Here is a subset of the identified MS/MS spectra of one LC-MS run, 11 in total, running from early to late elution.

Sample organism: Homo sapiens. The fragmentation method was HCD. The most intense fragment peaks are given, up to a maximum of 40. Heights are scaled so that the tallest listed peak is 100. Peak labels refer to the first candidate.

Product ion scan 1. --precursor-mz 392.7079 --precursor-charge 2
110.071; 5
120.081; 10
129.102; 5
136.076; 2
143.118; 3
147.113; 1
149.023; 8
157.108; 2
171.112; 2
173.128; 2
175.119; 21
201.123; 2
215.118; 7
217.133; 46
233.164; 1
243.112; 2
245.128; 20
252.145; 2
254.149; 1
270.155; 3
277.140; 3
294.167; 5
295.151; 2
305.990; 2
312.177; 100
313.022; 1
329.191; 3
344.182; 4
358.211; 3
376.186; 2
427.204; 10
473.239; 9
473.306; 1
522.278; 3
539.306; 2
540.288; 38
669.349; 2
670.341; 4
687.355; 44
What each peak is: 175.119 = y1 +R, 312.177 = y2 +H, 427.204 = y3 +D, 540.288 = y4 +L, 687.355 = y5 +F, 344.182 = y5^2, 245.128 = b2 +PF, 358.211 = b3 +L, 473.239 = b4 +D, 157.108 = y1-H2O, 294.167 = y2-H2O, 295.151 = y2-NH3, 522.278 = y4-H2O, 669.349 = y5-H2O, 217.133 = a2, 376.186 = internal-FLD, 110.071 = imm H, 120.081 = imm F
Interpretation: PFLDHR, 98%
Mods: none
Calculated mass: 783.4028 Da
Matched intensity: 85%
Protein's organism: Homo sapiens
Observed mass: 783.401 Da

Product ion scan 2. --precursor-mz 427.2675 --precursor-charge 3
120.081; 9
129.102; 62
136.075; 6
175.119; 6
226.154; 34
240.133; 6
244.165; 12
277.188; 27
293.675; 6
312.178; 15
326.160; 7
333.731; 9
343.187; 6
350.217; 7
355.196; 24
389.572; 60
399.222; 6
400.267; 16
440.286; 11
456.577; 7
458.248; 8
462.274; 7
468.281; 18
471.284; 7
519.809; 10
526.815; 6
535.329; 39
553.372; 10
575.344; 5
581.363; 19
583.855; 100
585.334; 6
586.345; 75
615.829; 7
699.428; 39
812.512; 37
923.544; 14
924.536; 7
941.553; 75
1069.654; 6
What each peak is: 244.165 = y2 +PK, 400.267 = y3 +R, 586.345 = y4 +W, 293.675 = y4^2, 699.428 = y5 +L, 350.217 = y5^2, 812.512 = y6 +I, 941.553 = y7 +E, 471.284 = y7^2, 1069.654 = y8 +K, 535.329 = y8^2, 583.855 = y9^2 +P, 389.572 = y9^3, 468.281 = b4, 581.363 = b5 +I, 129.102 = y1-H2O, 226.154 = y2-H2O, 923.544 = y7-H2O, 924.536 = y7-NH3, 462.274 = y7-H2O^2, 526.815 = y8-NH3^2, 575.344 = y9-NH3^2, 440.286 = a4, 553.372 = a5, 343.187 = internal-WR, 355.196 = internal-PKE
Interpretation: IPKEILWRPK, 99%
Mods: none
Calculated mass: 1278.7812 Da
Matched intensity: 84%
Protein's organism: Homo sapiens
Observed mass: 1278.781 Da

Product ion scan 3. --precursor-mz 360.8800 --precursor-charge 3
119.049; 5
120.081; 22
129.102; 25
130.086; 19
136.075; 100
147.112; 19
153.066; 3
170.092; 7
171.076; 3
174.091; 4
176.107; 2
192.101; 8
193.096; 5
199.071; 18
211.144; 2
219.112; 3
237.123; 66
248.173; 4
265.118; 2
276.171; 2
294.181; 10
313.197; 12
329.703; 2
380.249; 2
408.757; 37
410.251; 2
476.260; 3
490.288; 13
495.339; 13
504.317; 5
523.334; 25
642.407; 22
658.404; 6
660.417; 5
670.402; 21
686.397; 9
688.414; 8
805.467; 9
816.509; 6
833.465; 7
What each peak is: 147.112 = y1 +K, 294.181 = y2 +F, 504.317 = y4 +PL, 660.417 = y5 +R, 380.249 = y6^2 +V, 816.509 = y7 +G, 408.757 = y7^2, 490.288 = y8^2 +Y, 265.118 = b2 +TY, 129.102 = y1-H2O, 130.086 = y1-NH3, 276.171 = y2-H2O, 237.123 = a2, 211.144 = internal-PL, 313.197 = internal-GVR, 410.251 = internal-GVRP, 476.260 = internal-YGVR, 120.081 = imm F, 136.075 = imm Y
Interpretation: TYGVRPLFK, 90%
Mods: none
Calculated mass: 1079.6128 Da
Matched intensity: 66%
Protein's organism: Homo sapiens
Observed mass: 1079.618 Da

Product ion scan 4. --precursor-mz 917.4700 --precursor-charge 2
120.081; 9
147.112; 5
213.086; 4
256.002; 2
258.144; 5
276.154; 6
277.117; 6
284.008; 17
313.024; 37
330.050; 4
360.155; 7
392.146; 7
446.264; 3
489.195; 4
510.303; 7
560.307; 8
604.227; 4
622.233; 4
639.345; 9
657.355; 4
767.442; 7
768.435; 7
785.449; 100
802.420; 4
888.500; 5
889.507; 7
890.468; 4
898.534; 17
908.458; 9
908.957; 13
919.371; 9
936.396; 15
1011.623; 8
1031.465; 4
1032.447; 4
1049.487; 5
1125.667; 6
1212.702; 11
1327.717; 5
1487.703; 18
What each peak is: 560.307 = y4, 785.449 = y6 +PK, 898.534 = y7 +I, 1011.623 = y8 +L, 1125.667 = y9 +N, 1212.702 = y10 +S, 1327.717 = y11 +D, 802.420 = y13^2 +FE, 622.233 = b5, 936.396 = b8 +SNL, 1049.487 = b9 +I, 767.442 = y6-H2O, 768.435 = y6-NH3, 213.086 = b2-H2O, 360.155 = b3-H2O, 489.195 = b4-H2O, 604.227 = b5-H2O, 919.371 = b8-NH3, 1031.465 = b9-H2O, 1032.447 = b9-NH3, 908.458 = precursor-H2O^2, 908.957 = precursor-NH3^2, 258.144 = internal-KE, 277.117 = internal-FE, 392.146 = internal-FED, 120.081 = imm F
Interpretation: ETFEDSNLIPKEILW, 99%
Mods: none
Calculated mass: 1832.9196 Da
Matched intensity: 69%
Protein's organism: Homo sapiens
Observed mass: 1832.925 Da

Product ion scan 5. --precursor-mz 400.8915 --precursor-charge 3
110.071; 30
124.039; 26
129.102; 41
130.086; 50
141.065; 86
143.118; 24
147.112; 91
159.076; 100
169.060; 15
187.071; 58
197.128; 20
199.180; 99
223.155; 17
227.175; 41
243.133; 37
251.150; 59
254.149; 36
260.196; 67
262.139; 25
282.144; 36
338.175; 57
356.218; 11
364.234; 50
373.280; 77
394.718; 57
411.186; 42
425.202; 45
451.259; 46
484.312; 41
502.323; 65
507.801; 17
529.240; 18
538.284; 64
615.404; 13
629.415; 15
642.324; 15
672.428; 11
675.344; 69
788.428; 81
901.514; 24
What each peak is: 147.112 = y1 +K, 262.139 = y2 +D, 425.202 = y3 +Y, 538.284 = y4 +L, 675.344 = y5 +H, 338.175 = y5^2, 788.428 = y6 +L, 394.718 = y6^2, 901.514 = y7 +I, 451.259 = y7^2, 507.801 = y8^2 +I, 187.071 = b2 +GE, 129.102 = y1-H2O, 130.086 = y1-NH3, 169.060 = b2-H2O, 282.144 = b3-H2O, 159.076 = a2, 199.180 = internal-II-CO, 223.155 = internal-LH-CO, 227.175 = internal-II, 243.133 = internal-EI, 251.150 = internal-LH, 356.218 = internal-EII, 364.234 = internal-ILH, 529.240 = internal-HLYD, 110.071 = imm H
Interpretation: GEIILHLYDK, 99%
Mods: none
Calculated mass: 1199.6550 Da
Matched intensity: 70%
Protein's organism: Homo sapiens
Observed mass: 1199.653 Da

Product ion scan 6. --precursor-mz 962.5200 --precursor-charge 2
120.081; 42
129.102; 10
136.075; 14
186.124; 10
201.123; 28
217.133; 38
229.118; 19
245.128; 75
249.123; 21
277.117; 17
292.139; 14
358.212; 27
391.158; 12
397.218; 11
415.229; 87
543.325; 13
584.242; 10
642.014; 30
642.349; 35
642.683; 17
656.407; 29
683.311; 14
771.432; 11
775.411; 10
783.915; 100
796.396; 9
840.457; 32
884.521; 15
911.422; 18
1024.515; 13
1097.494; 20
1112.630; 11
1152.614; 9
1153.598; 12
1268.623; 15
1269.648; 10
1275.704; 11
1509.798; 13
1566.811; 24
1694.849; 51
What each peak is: 415.229 = y4, 543.325 = y5 +K, 656.407 = y6 +L, 771.432 = y7 +D, 884.521 = y8 +L, 1112.630 = y10 +EV, 1275.704 = y11 +Y, 1566.811 = y14 +PGH, 783.915 = y14^2, 840.457 = y15^2 +L, 245.128 = b2 +PF, 358.212 = b3 +L, 1153.598 = b10, 1268.623 = b11 +D, 1509.798 = b13 +LK, 129.102 = y1-H2O, 186.124 = y2-H2O, 397.218 = y4-H2O, 775.411 = y14-NH3^2, 217.133 = a2, 201.123 = internal-EV-CO, 229.118 = internal-EV, 292.139 = internal-PGH, 584.242 = internal-PGHYE, 683.311 = internal-PGHYEV, 120.081 = imm F, 136.075 = imm Y
Interpretation: PFLPGHYEVLDLKPNGK, 99%
Mods: none
Calculated mass: 1923.0254 Da
Matched intensity: 72%
Protein's organism: Homo sapiens
Observed mass: 1923.025 Da

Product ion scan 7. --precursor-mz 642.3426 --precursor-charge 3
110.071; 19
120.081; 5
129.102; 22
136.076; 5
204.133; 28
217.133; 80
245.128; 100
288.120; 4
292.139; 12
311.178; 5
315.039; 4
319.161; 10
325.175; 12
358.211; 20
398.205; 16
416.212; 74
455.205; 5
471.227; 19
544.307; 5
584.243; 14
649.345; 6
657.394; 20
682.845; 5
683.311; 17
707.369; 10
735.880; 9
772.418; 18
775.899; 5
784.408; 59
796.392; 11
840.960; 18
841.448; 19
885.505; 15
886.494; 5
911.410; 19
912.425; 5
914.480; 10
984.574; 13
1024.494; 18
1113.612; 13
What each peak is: 204.133 = y2 +GK, 319.161 = y3 +N[Deamidated], 416.212 = y4 +P, 544.307 = y5 +K, 657.394 = y6 +L, 772.418 = y7 +D, 885.505 = y8 +L, 984.574 = y9 +V, 1113.612 = y10 +E, 707.369 = y12^2 +HY, 735.880 = y13^2 +G, 784.408 = y14^2 +P, 914.480 = y16^2 +FL, 245.128 = b2 +PF, 358.211 = b3 +L, 649.345 = b6 +PGH, 325.175 = b6^2, 471.227 = b8^2 +YE, 129.102 = y1-H2O, 398.205 = y4-H2O, 775.899 = y14-NH3^2, 217.133 = a2, 292.139 = internal-PGH, 455.205 = internal-PGHY, 584.243 = internal-PGHYE, 683.311 = internal-PGHYEV, 110.071 = imm H, 120.081 = imm F, 136.076 = imm Y
Interpretation: PFLPGHYEVLDLKPN[Deamidated]GK, 99%
Mods: deamidation on N15
Calculated mass: 1924.0094 Da
Matched intensity: 85%
Protein's organism: Homo sapiens
Observed mass: 1924.006 Da

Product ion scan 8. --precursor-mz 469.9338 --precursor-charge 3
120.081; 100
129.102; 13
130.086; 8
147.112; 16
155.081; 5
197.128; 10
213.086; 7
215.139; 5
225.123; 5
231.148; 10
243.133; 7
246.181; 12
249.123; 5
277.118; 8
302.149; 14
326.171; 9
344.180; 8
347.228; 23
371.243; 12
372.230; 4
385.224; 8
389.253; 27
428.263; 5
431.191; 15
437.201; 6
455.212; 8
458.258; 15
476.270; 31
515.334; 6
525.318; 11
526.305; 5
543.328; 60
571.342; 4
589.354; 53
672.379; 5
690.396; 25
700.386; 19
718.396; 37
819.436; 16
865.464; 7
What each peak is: 147.112 = y1 +K, 246.181 = y2 +V, 347.228 = y3 +T, 476.270 = y4 +E, 589.354 = y5 +I, 718.396 = y6 +E, 865.464 = y7 +F, 389.253 = b3 +KLF, 543.328 = b5 +PG, 690.396 = b6 +F, 819.436 = b7 +E, 129.102 = y1-H2O, 130.086 = y1-NH3, 458.258 = y4-H2O, 571.342 = y5-H2O, 700.386 = y6-H2O, 371.243 = b3-H2O, 372.230 = b3-NH3, 525.318 = b5-H2O, 526.305 = b5-NH3, 672.379 = b6-H2O, 515.334 = a5, 155.081 = internal-PG, 215.139 = internal-EI-CO, 225.123 = internal-EI-H2O, 243.133 = internal-EI, 249.123 = internal-FE-CO, 277.118 = internal-FE, 302.149 = internal-FPG, 326.171 = internal-IET-H2O, 344.180 = internal-IET, 431.191 = internal-PGFE, 120.081 = imm F
Interpretation: KLFPGFEIETVK, 99%
Mods: none
Calculated mass: 1406.7810 Da
Matched intensity: 92%
Protein's organism: Homo sapiens
Observed mass: 1406.780 Da

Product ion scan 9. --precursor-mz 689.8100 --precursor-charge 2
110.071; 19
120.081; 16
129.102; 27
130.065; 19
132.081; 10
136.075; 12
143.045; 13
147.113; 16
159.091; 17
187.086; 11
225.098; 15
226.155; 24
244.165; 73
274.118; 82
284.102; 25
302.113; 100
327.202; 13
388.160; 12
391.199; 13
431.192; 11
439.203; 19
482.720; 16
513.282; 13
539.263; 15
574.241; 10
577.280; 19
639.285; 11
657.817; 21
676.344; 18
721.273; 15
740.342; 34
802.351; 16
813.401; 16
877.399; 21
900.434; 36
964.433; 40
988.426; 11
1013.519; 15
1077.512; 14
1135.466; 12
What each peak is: 147.113 = y1 +K, 244.165 = y2 +P, 391.199 = y3 +M[Oxidation], 577.280 = y4 +W, 740.342 = y5 +Y, 877.399 = y6 +H, 439.203 = y6^2, 964.433 = y7 +S, 482.720 = y7^2, 1077.512 = y8 +L, 539.263 = y8^2, 302.113 = b2 +DW, 639.285 = b5 +LSH, 802.351 = b6 +Y, 988.426 = b7 +W, 1135.466 = b8 +M[Oxidation], 129.102 = y1-H2O, 226.155 = y2-H2O, 327.202 = y3-CH4SO, 513.282 = y4-CH4SO, 676.344 = y5-CH4SO, 813.401 = y6-CH4SO, 900.434 = y7-CH4SO, 1013.519 = y8-CH4SO, 284.102 = b2-H2O, 274.118 = a2, 657.817 = precursor-CH4SO^2, 225.098 = internal-SH, 388.160 = internal-SHY, 574.241 = internal-SHYW, 110.071 = imm H, 136.075 = imm Y, 159.091 = imm W
Interpretation: DWLSHYWM[Oxidation]PK, 90%
Mods: oxidation on M8
Calculated mass: 1377.6176 Da
Matched intensity: 89%
Protein's organism: Homo sapiens
Observed mass: 1377.605 Da

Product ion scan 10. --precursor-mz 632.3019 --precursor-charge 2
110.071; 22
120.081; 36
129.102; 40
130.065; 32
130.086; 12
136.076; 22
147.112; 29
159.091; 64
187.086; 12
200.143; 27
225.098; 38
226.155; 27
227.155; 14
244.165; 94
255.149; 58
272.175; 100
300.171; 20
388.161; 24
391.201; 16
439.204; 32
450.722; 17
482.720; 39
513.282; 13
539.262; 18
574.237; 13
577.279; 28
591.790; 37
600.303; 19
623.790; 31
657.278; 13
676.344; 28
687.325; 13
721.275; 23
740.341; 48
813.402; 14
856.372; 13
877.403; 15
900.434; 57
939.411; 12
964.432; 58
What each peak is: 147.112 = y1 +K, 244.165 = y2 +P, 391.201 = y3 +M[Oxidation], 577.279 = y4 +W, 740.341 = y5 +Y, 877.403 = y6 +H, 439.204 = y6^2, 964.432 = y7 +S, 482.720 = y7^2, 539.262 = y8^2 +L, 300.171 = b2 +WL, 687.325 = b5 +SHY, 129.102 = y1-H2O, 130.086 = y1-NH3, 226.155 = y2-H2O, 513.282 = y4-CH4SO, 676.344 = y5-CH4SO, 813.402 = y6-CH4SO, 900.434 = y7-CH4SO, 450.722 = y7-CH4SO^2, 272.175 = a2, 600.303 = precursor-CH4SO^2, 623.790 = precursor-NH3^2, 225.098 = internal-SH, 388.161 = internal-SHY, 574.237 = internal-SHYW, 110.071 = imm H, 136.076 = imm Y, 159.091 = imm W
Interpretation: WLSHYWM[Oxidation]PK, 99%
Mods: oxidation on M7
Calculated mass: 1262.5907 Da
Matched intensity: 77%
Protein's organism: Homo sapiens
Observed mass: 1262.589 Da

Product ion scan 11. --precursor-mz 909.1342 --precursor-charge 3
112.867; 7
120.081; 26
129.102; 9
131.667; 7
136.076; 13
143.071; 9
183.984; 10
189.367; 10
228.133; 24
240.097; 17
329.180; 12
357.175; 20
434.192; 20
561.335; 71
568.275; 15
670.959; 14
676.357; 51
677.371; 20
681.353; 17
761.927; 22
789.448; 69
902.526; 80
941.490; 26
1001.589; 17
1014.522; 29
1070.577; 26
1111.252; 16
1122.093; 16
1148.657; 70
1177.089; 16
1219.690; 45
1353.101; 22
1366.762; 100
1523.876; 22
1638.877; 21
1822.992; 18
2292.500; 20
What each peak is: 561.335 = y5, 676.357 = y6 +D, 789.448 = y7 +L, 902.526 = y8 +L, 1001.589 = y9 +V, 1148.657 = y10 +F, 1219.690 = y11 +A, 1366.762 = y12 +F, 761.927 = y14^2 +GV, 941.490 = y17^2 +MLD, 129.102 = y1-H2O, 120.081 = imm F
Interpretation: [Acetyl]-GIEQTIC[Carbamidomethyl]MLDGVFAFVLLDTANKK, 90%
Mods: acetylation on the N-terminus and carbamidomethylation on C7
Calculated mass: 2724.3867 Da
Matched intensity: 58%
Protein's organism: Homo sapiens
Observed mass: 2724.381 Da